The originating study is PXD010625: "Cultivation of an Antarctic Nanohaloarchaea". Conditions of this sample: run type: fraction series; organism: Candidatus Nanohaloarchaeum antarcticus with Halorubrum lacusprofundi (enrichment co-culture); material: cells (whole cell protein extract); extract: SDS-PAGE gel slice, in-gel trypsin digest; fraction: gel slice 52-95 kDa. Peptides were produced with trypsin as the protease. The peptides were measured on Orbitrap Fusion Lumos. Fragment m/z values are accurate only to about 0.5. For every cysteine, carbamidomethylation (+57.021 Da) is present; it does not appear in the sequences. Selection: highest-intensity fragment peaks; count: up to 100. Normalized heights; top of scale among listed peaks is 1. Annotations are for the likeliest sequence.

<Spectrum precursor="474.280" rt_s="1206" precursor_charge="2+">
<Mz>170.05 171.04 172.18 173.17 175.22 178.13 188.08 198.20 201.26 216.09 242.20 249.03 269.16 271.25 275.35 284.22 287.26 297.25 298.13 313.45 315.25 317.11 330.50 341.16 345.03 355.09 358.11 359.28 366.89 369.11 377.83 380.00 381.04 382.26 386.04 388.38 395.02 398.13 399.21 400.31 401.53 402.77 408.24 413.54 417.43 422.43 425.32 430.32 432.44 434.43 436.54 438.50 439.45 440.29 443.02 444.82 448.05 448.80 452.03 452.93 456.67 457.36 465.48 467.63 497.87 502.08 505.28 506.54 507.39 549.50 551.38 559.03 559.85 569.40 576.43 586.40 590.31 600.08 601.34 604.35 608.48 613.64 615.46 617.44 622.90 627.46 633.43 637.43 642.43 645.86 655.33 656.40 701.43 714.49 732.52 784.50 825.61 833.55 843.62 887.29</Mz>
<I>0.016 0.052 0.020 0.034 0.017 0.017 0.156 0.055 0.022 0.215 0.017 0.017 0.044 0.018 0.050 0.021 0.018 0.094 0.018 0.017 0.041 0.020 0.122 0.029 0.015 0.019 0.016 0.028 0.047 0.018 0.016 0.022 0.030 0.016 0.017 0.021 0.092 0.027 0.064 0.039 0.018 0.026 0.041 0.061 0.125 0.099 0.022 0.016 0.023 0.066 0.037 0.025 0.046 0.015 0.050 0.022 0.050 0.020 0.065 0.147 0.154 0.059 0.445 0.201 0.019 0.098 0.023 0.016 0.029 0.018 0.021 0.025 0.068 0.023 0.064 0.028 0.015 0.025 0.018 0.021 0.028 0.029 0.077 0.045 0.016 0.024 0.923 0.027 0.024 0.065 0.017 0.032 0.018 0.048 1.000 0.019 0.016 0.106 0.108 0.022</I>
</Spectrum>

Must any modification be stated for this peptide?
No, none.

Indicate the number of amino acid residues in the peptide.
Number of residues: 9.

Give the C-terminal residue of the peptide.
The residue is lysine (K).

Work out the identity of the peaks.
188.08 = a2, 198.20 = b2-H2O, 216.09 = b2, 275.35 = y2, 297.25 = b3-H2O, 315.25 = b3, 388.38 = y3, 417.43 = y8^2, 457.36 = y4-H2O, 465.48 = parent-H2O^2, 576.43 = y5, 615.46 = y6-H2O, 633.43 = y6, 656.40 = b7-NH3, 714.49 = y7-H2O, 732.52 = y7, 833.55 = y8

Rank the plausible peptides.
NTVGTSLKK, probability 99%

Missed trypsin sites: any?
No cut occurred after K8, so the count is 1.

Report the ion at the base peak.
The signal at m/z 732.52 corresponds to y7, namely the last 7 residues (VGTSLKK), charge 1+.